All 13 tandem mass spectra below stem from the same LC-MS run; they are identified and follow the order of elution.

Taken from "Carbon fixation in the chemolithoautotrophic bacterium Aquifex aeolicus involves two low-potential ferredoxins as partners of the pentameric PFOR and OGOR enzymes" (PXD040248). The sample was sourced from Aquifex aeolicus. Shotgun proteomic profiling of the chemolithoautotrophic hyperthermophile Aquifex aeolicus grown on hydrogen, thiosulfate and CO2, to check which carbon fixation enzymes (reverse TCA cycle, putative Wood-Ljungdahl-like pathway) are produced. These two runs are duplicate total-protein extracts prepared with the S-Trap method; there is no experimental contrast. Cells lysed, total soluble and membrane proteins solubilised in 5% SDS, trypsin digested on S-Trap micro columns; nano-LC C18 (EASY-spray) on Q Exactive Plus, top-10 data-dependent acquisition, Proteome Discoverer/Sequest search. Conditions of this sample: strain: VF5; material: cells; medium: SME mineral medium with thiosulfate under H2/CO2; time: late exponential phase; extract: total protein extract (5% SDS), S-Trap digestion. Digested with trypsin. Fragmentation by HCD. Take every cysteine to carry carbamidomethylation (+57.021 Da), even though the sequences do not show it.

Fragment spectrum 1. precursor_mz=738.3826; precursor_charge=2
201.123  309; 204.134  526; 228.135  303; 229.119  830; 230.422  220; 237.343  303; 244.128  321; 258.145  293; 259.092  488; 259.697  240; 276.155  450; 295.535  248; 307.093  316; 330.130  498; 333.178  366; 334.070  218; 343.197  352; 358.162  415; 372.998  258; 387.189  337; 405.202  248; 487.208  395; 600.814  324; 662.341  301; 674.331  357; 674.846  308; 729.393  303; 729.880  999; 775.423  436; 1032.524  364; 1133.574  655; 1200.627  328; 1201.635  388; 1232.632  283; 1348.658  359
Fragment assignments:
y2 +EK	276.155
y3 +E	405.202
y5 +KE	662.341
y6 +L	775.423
y8 +QE	1032.524
y9 +T	1133.574
y10 +V	1232.632
y11^2+ +D	674.331
b2 +KD	244.128
b3 +V	343.197
b10	1200.627
b10^2+	600.814
y2-H2O	258.145
y3-H2O	387.189
prec-NH3^2+	729.880
int(VT)	201.123
int(EE)	259.092
b10 iso1	1201.635
First choice: KDVTQELKEEEK (near certain)
Mass error: -0.6 ppm
Share of listed intensity explained: 54%
Bonds covered: 8 of 11
Protein match: Chaperone protein ClpB (clpB, O67588)

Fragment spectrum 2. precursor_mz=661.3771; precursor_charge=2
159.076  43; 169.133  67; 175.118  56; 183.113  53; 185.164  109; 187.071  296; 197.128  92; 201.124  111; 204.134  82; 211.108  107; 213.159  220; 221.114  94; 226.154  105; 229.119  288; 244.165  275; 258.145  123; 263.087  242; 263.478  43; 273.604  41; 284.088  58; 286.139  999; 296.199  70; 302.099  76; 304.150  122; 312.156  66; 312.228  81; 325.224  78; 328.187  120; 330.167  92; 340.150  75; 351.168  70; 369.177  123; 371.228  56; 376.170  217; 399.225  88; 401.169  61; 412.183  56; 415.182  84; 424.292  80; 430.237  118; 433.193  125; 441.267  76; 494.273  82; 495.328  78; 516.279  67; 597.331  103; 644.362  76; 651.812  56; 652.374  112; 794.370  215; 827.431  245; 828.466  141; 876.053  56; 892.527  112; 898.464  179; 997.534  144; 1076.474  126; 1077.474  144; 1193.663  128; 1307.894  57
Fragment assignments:
y2 +GK	204.134
y4 +PE	430.237
y8	827.431
y9 +A	898.464
y10 +V	997.534
y12 +PV	1193.663
y12^2+	597.331
b2 +KP	226.154
b3 +V	325.224
b4 +V	424.292
b5 +A	495.328
b9	892.527
prec-H2O^2+	652.374
int(PVV)	296.199
First choice: KPVVAPSVNPEGK (near certain)
Mass error: -0.4 ppm
Share of listed intensity explained: 22%
Bonds covered: 7 of 12
Protein match: L-threonylcarbamoyladenylate synthase (aq_651, O66889)

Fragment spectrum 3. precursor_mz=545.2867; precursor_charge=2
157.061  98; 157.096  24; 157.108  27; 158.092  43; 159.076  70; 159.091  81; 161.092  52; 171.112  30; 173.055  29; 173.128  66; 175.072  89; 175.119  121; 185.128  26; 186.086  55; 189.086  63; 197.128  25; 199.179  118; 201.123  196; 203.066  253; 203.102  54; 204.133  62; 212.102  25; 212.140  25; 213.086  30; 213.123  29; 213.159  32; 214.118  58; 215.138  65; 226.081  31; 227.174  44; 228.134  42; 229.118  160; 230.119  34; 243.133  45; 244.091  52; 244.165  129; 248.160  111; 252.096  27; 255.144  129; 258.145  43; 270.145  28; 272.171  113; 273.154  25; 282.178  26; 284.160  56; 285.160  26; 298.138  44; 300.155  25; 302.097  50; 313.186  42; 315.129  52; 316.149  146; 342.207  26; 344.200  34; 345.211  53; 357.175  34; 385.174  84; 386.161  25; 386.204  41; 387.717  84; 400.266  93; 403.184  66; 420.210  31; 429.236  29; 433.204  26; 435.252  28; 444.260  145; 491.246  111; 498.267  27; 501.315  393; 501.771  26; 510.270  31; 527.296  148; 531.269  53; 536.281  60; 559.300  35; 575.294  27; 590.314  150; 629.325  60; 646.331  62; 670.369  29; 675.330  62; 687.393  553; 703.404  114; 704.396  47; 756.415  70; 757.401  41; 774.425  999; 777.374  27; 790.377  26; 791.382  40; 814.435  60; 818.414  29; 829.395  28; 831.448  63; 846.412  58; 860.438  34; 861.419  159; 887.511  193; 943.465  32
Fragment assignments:
y2 +PK	244.165
y3 +R	400.266
y4 +T	501.315
y5 +W	687.393
y5^2+	344.200
y6 +S	774.425
y6^2+	387.717
y7 +L	887.511
y7^2+	444.260
y8^2+ +D	501.771
b2 +SD	203.066
b3 +L	316.149
b4 +S	403.184
b7 +WTR	846.412
b8 +P	943.465
y5-NH3	670.369
y6-H2O	756.415
y6-NH3	757.401
y7-H2O^2+	435.252
b3-H2O	298.138
b4-H2O	385.174
a2	175.072
a7	818.414
prec-H2O^2+	536.281
int(LS-CO)	173.128
int(LS)	201.123
int(DL)	229.118
int(SWTR)	531.269
W immonium	159.091
int(DL) iso1	230.119
First choice: SDLSWTRPK (near certain)
Mass error: -2.4 ppm
Share of listed intensity explained: 54%
Bonds covered: 8 of 8
Protein match: Small ribosomal subunit protein bS1 (rpsA, O67462)
Another precursor seems to contribute: TGVQIVAGDTK [z=2] - b2 159.076, y2 248.160, b3 258.145, b4 386.204, y4 420.210, y5 491.246, y6 590.314, y7 703.404

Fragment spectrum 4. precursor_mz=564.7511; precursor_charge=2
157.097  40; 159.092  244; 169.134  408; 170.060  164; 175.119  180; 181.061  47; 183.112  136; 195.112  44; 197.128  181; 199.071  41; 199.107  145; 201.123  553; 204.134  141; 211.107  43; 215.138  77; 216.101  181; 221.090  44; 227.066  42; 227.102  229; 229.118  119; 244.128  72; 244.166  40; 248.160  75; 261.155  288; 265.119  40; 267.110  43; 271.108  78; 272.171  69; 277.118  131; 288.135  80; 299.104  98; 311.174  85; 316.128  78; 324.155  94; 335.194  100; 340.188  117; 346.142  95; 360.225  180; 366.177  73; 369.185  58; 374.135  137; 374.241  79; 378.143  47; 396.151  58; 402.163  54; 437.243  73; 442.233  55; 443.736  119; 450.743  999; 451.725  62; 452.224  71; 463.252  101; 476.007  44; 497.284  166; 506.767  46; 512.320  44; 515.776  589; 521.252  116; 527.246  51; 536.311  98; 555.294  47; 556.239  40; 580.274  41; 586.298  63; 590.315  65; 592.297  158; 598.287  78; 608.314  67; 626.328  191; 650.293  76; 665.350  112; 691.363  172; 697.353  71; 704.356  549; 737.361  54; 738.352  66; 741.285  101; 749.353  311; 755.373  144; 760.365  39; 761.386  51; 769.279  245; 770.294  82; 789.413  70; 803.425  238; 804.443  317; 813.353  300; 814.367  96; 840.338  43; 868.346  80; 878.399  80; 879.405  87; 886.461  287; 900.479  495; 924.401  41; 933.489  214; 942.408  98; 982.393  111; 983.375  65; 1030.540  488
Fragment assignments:
y2 +NK	261.155
y3 +V	360.225
y4 +H	497.284
y5 +E	626.328
y6 +E	755.373
y7^2+ +F	451.725
b2 +(-17.03)-QD	227.066
b3 +F	374.135
b6 +EEH	769.279
b7 +V	868.346
b8 +N	982.393
y2-NH3	244.128
y5-H2O	608.314
y6-H2O	737.361
y6-NH3	738.352
y6-H2O^2+	369.185
a2	199.071
a3	346.142
a6	741.285
prec-NH3^2+	556.239
y7^2+ iso1	452.224
First choice: (-17.03)-QDFEEHVNK (near certain)
Mass error: -0.6 ppm
Share of listed intensity explained: 17%
Bonds covered: 7 of 8
Protein match: Sulfurtransferase (rhdA2, O67668)
Another precursor seems to contribute: EVPVNTDAVGK [z=2] - y2 204.134, b2 229.118, y4 374.241, y6 590.315, y7 704.356, y8 803.425, y9 900.479

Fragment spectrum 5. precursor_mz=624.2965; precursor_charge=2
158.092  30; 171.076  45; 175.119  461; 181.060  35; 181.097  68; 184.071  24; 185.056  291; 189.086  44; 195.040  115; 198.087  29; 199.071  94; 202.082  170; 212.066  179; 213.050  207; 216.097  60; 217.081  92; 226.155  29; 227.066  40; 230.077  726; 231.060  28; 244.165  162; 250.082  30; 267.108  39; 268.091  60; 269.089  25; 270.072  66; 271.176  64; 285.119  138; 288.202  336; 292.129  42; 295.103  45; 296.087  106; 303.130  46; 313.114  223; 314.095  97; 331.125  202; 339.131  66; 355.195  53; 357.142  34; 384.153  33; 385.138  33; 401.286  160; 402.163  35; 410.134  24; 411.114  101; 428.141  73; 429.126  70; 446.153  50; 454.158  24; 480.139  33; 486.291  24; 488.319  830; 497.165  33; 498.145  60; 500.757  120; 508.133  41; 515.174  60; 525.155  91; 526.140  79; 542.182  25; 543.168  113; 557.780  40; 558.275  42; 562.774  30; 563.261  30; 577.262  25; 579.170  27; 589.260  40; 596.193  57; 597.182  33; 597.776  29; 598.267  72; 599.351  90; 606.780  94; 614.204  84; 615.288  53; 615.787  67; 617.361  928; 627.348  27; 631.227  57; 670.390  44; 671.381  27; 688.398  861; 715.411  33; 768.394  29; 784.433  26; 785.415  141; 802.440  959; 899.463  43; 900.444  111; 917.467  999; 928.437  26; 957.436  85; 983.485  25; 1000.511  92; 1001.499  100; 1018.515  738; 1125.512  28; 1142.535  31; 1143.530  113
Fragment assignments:
y1 +R	175.119
y2 +I	288.202
y3 +I	401.286
y4 +S	488.319
y5 +E	617.361
y6 +A	688.398
y7 +N	802.440
y8 +D	917.467
y9 +T	1018.515
b2 +DN	230.077
b3 +T	331.125
b4 +D	446.153
b6 +NA	631.227
y1-NH3	158.092
y2-NH3	271.176
y5-H2O	599.351
y6-H2O	670.390
y7-H2O	784.433
y7-NH3	785.415
y8-H2O	899.463
y8-NH3	900.444
y9-H2O	1000.511
y9-H2O^2+	500.757
y10-H2O^2+	557.780
y10-NH3^2+	558.275
b2-H2O	212.066
b2-NH3	213.050
b3-H2O	313.114
b3-NH3	314.095
b4-H2O	428.141
b4-NH3	429.126
b5-H2O	542.182
b5-NH3	543.168
b6-NH3	614.204
a2	202.082
a3	303.130
prec-H2O^2+	615.288
prec-NH3^2+	615.787
int(TD-CO)	189.086
int(NT-H2O)	198.087
int(TD-H2O)	199.071
int(NT)	216.097
int(TD)	217.081
int(TDNA)	402.163
First choice: DNTDNAESIIR (near certain)
Mass error: -0.4 ppm
Share of listed intensity explained: 76%
Bonds covered: 9 of 10
Protein match: Flagellin (flaA, O67803)

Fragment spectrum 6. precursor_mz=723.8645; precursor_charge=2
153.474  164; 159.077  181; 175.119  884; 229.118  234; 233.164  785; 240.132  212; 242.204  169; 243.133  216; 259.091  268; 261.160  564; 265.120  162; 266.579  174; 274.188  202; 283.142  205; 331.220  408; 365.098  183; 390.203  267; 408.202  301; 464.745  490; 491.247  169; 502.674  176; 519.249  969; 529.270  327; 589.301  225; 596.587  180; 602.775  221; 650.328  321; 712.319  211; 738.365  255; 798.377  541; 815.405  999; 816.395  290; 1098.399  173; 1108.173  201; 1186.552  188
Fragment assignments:
y1 +R	175.119
y2 +R	331.220
y4 +EE	589.301
y6 +PE	815.405
y6^2+	408.202
y7^2+ +I	464.745
y8^2+ +E	529.270
y9 +E	1186.552
y10^2+ +I	650.328
b2 +FI	261.160
b3 +E	390.203
b4 +E	519.249
y6-NH3	798.377
a2	233.164
a4	491.247
int(IE)	243.133
int(EE)	259.091
First choice: FIEEIPEEERR (near certain)
Mass error: -0.4 ppm
Share of listed intensity explained: 69%
Bonds covered: 8 of 10
Protein match: Putative L-lysine 2,3-aminomutase aq_1632 (aq_1632, O67554)

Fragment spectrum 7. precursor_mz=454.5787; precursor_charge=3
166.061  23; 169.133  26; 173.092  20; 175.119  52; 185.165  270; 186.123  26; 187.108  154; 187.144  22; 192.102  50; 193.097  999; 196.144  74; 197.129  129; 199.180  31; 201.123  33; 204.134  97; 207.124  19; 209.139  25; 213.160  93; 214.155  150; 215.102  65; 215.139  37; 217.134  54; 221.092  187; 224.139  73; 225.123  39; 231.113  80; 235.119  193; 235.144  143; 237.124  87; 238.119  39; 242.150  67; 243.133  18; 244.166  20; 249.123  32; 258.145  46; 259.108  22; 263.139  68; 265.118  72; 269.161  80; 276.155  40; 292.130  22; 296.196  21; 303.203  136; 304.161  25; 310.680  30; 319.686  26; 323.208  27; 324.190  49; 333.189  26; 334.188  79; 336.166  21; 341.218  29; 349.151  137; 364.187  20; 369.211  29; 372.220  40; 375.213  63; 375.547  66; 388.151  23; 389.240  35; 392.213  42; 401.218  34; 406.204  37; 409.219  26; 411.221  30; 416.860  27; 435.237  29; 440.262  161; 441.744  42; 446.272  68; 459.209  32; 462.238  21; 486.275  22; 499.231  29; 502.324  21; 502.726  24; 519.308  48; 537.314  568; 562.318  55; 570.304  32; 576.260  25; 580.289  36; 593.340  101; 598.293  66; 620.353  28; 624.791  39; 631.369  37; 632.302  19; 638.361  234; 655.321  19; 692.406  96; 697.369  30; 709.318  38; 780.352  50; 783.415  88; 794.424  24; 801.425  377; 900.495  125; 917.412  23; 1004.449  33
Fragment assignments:
y2 +GK	204.134
y3 +V	303.203
y4 +H	440.262
y5 +P	537.314
y5^2+	269.161
y6 +T	638.361
y6^2+	319.686
y7 +Y	801.425
y7^2+	401.218
y8 +V	900.495
b2 +GY	221.092
b3 +Q	349.151
b4 +L	462.238
y2-H2O	186.123
y2-NH3	187.108
y6-H2O	620.353
y6-H2O^2+	310.680
y7-H2O	783.415
y7-H2O^2+	392.213
y8-H2O^2+	441.744
y10-H2O^2+	562.318
a2	193.097
int(LV-CO)	185.165
int(PH-CO)	207.124
int(LV)	213.160
int(QL-CO)	214.155
int(PH)	235.119
int(VY-CO)	235.144
int(YT-CO)	237.124
int(QL)	242.150
int(VY)	263.139
int(YT)	265.118
int(YQ)	292.130
int(PHV)	334.188
int(TPH)	336.166
int(QLV)	341.218
int(VYT)	364.187
int(TPHV)	435.237
int(YTPH)	499.231
First choice: GYQLVYTPHVGK (near certain)
Mass error: +0.2 ppm
Share of listed intensity explained: 67%
Bonds covered: 9 of 11
Protein match: Threonine--tRNA ligase (thrS, O67583)
Another precursor seems to contribute: DVVFIASR [z=2] - y1 175.119, b2 215.102, y3 333.189, y4 446.272, y5 593.340, y6 692.406

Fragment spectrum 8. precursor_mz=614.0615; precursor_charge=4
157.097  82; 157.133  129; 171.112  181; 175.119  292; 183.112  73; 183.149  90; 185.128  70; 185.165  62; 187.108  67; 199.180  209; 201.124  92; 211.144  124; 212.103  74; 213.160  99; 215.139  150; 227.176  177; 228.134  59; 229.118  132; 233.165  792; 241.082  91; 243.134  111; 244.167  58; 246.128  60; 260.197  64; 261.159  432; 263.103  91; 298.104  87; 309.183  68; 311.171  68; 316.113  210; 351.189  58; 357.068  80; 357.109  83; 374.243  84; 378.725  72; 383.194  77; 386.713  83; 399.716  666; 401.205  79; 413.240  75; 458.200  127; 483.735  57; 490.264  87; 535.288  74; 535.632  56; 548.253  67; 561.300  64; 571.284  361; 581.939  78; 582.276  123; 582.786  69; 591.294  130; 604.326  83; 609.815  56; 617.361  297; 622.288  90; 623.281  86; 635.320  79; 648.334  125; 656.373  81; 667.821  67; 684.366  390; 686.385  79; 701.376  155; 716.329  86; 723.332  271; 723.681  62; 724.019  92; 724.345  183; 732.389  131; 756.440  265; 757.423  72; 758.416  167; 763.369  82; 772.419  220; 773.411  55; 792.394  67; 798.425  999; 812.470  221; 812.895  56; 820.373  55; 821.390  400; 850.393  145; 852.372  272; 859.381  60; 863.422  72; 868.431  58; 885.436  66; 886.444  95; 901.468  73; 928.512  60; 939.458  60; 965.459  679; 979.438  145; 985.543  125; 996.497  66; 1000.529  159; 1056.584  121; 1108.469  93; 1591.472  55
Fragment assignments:
y1 +R	175.119
y4 +SLD	490.264
y5 +A	561.300
y6 +S	648.334
y7 +D	763.369
y8 +S	850.393
y9 +E	979.438
y10 +E	1108.469
y11^2+ +H	623.281
y13^2+ +VS	716.329
y15^2+ +PL	821.390
y16^2+ +K	885.436
b4	458.200
b5 +L	571.284
b6 +I	684.366
b7 +K	812.470
b14^3+	535.288
a6	656.373
prec-NH3^4+	609.815
First choice: GREDLIKPLVSHEESDSASLDR (near certain)
Mass error: -1.0 ppm
Share of listed intensity explained: 21%
Bonds covered: 14 of 21
Protein match: Glutamate synthase [NADPH] large chain (gltB, O67512)

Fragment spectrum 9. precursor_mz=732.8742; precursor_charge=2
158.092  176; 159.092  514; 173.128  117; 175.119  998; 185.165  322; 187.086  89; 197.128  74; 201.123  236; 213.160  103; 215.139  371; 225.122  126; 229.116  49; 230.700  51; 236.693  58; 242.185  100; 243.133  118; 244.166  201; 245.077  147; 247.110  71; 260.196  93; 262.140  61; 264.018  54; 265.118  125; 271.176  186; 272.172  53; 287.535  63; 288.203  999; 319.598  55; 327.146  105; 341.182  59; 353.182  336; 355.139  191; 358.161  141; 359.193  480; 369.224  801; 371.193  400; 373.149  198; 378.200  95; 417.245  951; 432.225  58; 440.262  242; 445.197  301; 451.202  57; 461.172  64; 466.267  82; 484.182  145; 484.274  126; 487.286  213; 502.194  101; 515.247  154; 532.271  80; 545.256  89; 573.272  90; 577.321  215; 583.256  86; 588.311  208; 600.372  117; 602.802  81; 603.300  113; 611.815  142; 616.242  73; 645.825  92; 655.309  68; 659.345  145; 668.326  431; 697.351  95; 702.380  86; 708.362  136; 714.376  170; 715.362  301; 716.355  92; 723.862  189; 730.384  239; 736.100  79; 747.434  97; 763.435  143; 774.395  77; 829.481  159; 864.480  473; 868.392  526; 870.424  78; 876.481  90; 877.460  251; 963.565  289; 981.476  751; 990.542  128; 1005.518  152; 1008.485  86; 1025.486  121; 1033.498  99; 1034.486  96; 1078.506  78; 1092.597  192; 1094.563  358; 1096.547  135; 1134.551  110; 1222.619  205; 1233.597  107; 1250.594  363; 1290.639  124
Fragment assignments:
y1 +R	175.119
y2 +P	272.172
y3 +P	369.224
y4 +A	440.262
y5 +H	577.321
y6 +M	708.362
y7 +C	868.392
y8 +L	981.476
y9 +I	1094.563
y10 +Q	1222.619
y10^2+	611.815
b2 +EI	243.133
b3 +Q	371.193
b4 +I	484.274
b8	1025.486
b11 +APP	1290.639
b11^2+	645.825
y1-NH3	158.092
y10-NH3^2+	603.300
b2-H2O	225.122
b3-H2O	353.182
b4-H2O	466.267
b7-H2O	870.424
a2	215.139
First choice: EIQILCMHAPPR (near certain)
Mass error: -2.6 ppm
Share of listed intensity explained: 34%
Bonds covered: 10 of 11
Protein match: Uncharacterized protein aq_1791 (aq_1791, O67660)

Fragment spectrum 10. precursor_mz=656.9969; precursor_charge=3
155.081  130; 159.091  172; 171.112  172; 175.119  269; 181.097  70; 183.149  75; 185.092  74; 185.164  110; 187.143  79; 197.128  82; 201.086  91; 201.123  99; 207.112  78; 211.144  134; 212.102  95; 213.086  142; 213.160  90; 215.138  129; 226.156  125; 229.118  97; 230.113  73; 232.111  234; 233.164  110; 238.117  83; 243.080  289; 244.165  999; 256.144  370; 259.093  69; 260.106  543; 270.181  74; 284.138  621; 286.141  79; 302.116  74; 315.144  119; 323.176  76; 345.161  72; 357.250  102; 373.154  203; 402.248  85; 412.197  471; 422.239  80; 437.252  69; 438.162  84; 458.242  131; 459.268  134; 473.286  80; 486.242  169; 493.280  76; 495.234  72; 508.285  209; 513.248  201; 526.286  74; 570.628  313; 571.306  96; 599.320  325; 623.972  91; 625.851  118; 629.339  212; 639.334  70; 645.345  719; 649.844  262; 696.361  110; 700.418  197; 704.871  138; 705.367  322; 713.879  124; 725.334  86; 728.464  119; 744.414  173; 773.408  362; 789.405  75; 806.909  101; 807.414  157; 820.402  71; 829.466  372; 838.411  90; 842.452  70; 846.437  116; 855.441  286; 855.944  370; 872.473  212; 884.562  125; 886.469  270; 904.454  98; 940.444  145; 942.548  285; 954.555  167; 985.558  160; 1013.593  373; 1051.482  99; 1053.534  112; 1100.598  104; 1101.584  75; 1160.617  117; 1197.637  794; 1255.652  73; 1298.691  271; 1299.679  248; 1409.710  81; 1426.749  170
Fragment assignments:
y1 +R	175.119
y3 +VY	437.252
y4 +A	508.285
y5 +H	645.345
y5^2+	323.176
y6 +Q	773.408
y7 +V	872.473
y8 +I	985.558
y8^2+	493.280
y9 +D	1100.598
y10 +P	1197.637
y10^2+	599.320
y11 +T	1298.691
y11^2+	649.844
y12 +Q	1426.749
y12^2+	713.879
y13^2+ +W	806.909
y14^2+ +P	855.441
y14^3+	570.628
y15^3+ +C	623.972
b2 +VC	260.106
y12-NH3	1409.710
y12-H2O^2+	704.871
y12-NH3^2+	705.367
y14-H2O^2+	846.437
a2	232.111
int(PWQ)	412.197
int(PWQT)	513.248
W immonium	159.091
y13^2+ iso1	807.414
y14^2+ iso1	855.944
First choice: VCPWQTPDIVQHAVYR (near certain)
Mass error: +0.6 ppm
Share of listed intensity explained: 43%
Bonds covered: 14 of 15
Protein match: Uncharacterized protein aq_2164 (aq_2164, O67915)

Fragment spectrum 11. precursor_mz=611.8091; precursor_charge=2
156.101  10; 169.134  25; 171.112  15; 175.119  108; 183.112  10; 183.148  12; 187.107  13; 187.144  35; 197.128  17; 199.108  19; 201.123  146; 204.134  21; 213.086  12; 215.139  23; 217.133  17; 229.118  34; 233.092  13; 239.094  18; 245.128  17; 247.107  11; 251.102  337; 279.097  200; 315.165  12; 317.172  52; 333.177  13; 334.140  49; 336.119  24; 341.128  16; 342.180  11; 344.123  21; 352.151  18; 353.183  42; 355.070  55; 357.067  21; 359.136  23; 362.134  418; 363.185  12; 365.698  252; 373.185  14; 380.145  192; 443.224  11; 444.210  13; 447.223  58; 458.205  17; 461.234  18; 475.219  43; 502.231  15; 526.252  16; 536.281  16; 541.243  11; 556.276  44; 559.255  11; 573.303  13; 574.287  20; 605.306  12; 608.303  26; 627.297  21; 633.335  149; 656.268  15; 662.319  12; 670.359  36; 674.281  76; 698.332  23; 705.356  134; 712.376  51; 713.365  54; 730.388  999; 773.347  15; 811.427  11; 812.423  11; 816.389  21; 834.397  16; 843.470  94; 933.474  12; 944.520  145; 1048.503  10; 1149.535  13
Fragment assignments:
y1 +R	175.119
y4 +FVD	536.281
y5 +P	633.335
y5^2+	317.172
y6 +P	730.388
y6^2+	365.698
y7 +L	843.470
y8 +T	944.520
b2 +DY	279.097
b3 +T	380.145
b7	834.397
b8 +V	933.474
b9 +D	1048.503
y6-H2O	712.376
y6-NH3	713.365
b3-H2O	362.134
b4-H2O	475.219
b7-H2O	816.389
a2	251.102
a3	352.151
int(TL-CO)	187.144
int(TL-H2O)	197.128
int(TL)	215.139
int(PF-CO)	217.133
int(PF)	245.128
int(PPF)	342.180
int(PPFVD)	556.276
First choice: DYTLPPFVDR (near certain)
Mass error: +0.5 ppm
Share of listed intensity explained: 73%
Bonds covered: 8 of 9
Protein match: Bifunctional phosphoglucose/phosphomannose isomerase (aq_750, O66954)

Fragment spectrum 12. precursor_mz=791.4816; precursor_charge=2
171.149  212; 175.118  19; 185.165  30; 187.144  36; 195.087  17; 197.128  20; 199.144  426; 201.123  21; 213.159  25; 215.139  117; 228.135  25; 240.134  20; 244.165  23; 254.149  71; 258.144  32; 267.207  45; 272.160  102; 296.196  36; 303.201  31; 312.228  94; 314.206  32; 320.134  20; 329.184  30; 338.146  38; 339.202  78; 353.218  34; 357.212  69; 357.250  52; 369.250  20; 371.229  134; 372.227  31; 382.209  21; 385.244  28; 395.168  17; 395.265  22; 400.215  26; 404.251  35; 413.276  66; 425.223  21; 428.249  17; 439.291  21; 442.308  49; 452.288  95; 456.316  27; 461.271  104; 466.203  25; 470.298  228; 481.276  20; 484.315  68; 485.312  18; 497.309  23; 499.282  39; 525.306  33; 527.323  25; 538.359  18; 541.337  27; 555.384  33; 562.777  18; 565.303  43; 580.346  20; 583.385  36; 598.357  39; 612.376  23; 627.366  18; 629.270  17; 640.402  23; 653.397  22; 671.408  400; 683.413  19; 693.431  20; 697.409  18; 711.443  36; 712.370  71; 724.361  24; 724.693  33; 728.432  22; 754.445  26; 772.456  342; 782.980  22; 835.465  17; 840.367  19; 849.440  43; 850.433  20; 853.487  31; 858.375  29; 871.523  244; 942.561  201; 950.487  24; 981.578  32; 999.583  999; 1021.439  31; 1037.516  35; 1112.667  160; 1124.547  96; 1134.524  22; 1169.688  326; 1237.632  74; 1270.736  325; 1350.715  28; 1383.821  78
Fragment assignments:
y3 +GVK	303.201
y4 +T	404.251
y5 +G	461.271
y7 +PL	671.408
y8 +T	772.456
y9 +V	871.523
y10 +A	942.561
y11 +G	999.583
y12 +I	1112.667
y13 +G	1169.688
y14 +T	1270.736
y15 +I	1383.821
b2 +VV	199.144
b3 +I	312.228
b4 +T	413.276
b5 +G	470.298
b6 +I	583.385
b7 +G	640.402
b8 +A	711.443
y7-H2O	653.397
y8-H2O	754.445
y11-H2O	981.578
y15-H2O^2+	683.413
b4-H2O	395.265
b5-H2O	452.288
b8-H2O	693.431
a2	171.149
a6	555.384
int(VI-CO)	185.165
int(IT-CO)	187.144
int(IT-H2O)	197.128
int(VT)	201.123
int(VI)	213.159
int(IT)	215.139
int(GIG)	228.135
int(TGV-H2O)	240.134
int(ITG-H2O)	254.149
int(TGV)	258.144
int(ITG)	272.160
int(VIT-H2O)	296.196
int(VIT)	314.206
int(TGIG)	329.184
int(VITG)	371.229
int(ITGI)	385.244
int(PLGTGV)	525.306
First choice: VVITGIGAVTPLGTGVK (near certain)
Mass error: -0.9 ppm
Share of listed intensity explained: 76%
Bonds covered: 12 of 16
Protein match: 3-oxoacyl-[acyl-carrier-protein] synthase 2 (fabF, O67612)

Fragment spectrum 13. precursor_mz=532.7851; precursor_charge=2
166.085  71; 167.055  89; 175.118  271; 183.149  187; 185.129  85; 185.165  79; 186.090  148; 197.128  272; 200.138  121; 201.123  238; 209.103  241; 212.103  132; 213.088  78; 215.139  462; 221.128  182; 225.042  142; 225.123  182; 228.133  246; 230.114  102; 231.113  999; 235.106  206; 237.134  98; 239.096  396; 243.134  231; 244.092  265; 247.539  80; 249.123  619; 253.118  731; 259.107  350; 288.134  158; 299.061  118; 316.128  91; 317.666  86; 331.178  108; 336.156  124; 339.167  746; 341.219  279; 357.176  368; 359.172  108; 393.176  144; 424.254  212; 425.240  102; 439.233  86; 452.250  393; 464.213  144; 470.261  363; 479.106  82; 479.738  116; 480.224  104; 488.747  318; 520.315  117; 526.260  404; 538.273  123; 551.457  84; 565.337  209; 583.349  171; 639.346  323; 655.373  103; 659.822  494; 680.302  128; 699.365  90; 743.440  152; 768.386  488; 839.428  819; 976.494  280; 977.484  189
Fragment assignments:
y2 +FS	253.118
b2 +EL	243.134
b3 +N	357.176
b4 +L	470.261
b5 +L	583.349
y2-H2O	235.106
y3-H2O	336.156
y4-H2O	393.176
y5-H2O	464.213
b2-H2O	225.123
b3-H2O	339.167
b4-H2O	452.250
b5-H2O	565.337
a2	215.139
int(AGT-H2O)	212.103
int(AGT)	230.114
int(LNL)	341.219
First choice: ELNLLAGTFS (near certain)
Mass error: +0.6 ppm
Share of listed intensity explained: 32%
Bonds covered: 5 of 9
Protein match: dTTP/UTP pyrophosphatase (aq_1718, O67613)